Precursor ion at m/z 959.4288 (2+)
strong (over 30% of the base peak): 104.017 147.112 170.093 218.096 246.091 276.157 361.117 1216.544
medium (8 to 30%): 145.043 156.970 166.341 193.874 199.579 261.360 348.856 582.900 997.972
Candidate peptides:
1. NMDLEVNNHMAMLEEK - 0.90
Calculated monoisotopic mass: 1916.8431 Da; Matched intensity: 54%; From protein: Translation initiation factor IF-2 (infB, P17889); Organism: Bacillus subtilis; Observed mass: 1916.843 Da; Residues the ladder does not order: N1-M2, L4-V6, N7-E14
Marked peaks: 147.112 = y(1) +K; 276.157 = y(2) +E; 1216.544 = y(10); 246.091 = b(2) +NM; 361.117 = b(3) +D; 218.096 = a(2)

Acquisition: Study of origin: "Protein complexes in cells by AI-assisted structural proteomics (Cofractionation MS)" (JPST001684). This sample is of Bacillus subtilis subsp. subtilis str. 168 origin. The peptides result from digestion with trypsin. Measurements were performed with Q Exactive as the instrument.